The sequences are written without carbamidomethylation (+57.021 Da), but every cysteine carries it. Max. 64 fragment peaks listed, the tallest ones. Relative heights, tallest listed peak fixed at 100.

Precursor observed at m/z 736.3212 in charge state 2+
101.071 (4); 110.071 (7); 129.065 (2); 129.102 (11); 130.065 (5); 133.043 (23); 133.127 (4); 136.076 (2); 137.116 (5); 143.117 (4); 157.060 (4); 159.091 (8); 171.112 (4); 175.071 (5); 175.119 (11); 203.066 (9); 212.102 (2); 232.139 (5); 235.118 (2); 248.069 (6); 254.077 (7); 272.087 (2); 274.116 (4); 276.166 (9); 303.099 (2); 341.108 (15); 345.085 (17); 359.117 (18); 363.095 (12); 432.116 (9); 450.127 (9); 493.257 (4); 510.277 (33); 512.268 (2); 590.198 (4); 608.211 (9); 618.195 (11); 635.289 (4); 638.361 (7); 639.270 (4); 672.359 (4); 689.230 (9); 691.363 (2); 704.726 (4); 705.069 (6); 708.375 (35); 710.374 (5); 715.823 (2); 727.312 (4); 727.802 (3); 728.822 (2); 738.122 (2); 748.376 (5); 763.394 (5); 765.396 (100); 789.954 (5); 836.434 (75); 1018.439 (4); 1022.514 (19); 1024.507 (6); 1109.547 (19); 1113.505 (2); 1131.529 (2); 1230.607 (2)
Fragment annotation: 175.119 is y1; 276.166 is y2; 510.277 is y4; 708.375 is y6; 765.396 is y7; 836.434 is y8; 1022.514 is y9; 1109.547 is y10; 635.289 is y11++; 203.066 is b2; 363.095 is b3; 450.127 is b4; 748.376 is y7-NH3; 345.085 is b3-H2O; 432.116 is b4-H2O; 618.195 is b5-H2O; 689.230 is b6-H2O; 175.071 is a2; 727.312 is prec-H2O++; 727.802 is prec-NH3++; 101.071 is AG-CO internal; 129.065 is AG internal; 235.118 is PH internal; 248.069 is SC internal; 274.116 is SW internal; 110.071 is Imm-H; 133.043 is Imm-C(cam); 159.091 is Imm-W
Peptide candidates:
- DSCSWAGPTPHTR | high, 99%
Theoretical neutral mass: 1470.6310 Da
Backbone bonds with an ion: 9 of 12
Protein's organism: Homo sapiens
Precursor neutral mass: 1470.628 Da
Order not fixed by the main ion series: D1-S2, P8-T9, P10-H11

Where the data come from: Organism: Homo sapiens. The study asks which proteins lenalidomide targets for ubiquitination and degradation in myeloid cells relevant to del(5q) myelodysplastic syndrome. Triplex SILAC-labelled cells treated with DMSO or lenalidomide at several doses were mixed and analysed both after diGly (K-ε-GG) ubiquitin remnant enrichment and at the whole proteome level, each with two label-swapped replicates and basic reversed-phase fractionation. Sample details: extract: whole proteome; method: triplex SILAC (light/medium/heavy), basic reversed-phase fractionation, Q Exactive; silac mix: light lenalidomide 1 uM, medium lenalidomide 10 uM, heavy DMSO; fraction: 17. Proteins were cut into peptides with trypsin. MS/MS fragmentation: HCD.